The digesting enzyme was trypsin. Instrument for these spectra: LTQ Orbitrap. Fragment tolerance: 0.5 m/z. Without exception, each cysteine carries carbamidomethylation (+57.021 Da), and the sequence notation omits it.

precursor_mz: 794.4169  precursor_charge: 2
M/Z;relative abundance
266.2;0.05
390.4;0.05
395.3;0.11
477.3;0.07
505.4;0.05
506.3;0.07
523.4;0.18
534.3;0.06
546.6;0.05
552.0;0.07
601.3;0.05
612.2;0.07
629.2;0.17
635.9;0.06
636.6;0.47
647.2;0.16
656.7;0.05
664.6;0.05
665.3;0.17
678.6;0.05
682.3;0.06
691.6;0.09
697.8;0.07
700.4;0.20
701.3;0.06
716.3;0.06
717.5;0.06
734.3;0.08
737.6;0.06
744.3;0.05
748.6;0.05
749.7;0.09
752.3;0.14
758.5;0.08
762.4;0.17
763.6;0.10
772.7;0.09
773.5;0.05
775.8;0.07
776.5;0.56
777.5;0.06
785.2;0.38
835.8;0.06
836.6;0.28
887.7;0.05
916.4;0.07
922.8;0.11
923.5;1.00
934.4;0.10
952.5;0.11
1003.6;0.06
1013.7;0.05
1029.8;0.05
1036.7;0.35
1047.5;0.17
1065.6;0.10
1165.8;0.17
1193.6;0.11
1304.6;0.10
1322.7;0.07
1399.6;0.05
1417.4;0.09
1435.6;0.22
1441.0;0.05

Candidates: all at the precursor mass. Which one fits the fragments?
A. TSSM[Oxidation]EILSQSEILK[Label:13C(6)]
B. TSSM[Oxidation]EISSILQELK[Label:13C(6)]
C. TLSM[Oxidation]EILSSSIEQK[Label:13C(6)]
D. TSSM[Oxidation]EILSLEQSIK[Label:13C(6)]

Final answer: B, TSSM[Oxidation]EISSILQELK[Label:13C(6)].

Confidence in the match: 99%
Fragment matches:
- y2, 266.2
- y3, 395.3
- y4, 523.4
- y5, 636.6
- y7, 836.6
- y8, 923.5
- y9, 1036.7
- y10, 1165.8
- y12++, 700.4
- b6, 665.3
- b7, 752.3
- b9, 952.5
- b10, 1065.6
- b11, 1193.6
- b12, 1322.7
- b13, 1435.6
- y4-H2O, 505.4
- y4-NH3, 506.3
- y12-H2O++, 691.6
- b5-H2O, 534.3
- b6-H2O, 647.2
- b7-H2O, 734.3
- b9-H2O, 934.4
- b10-H2O, 1047.5
- b12-H2O, 1304.6
- precursor-H2O++, 785.2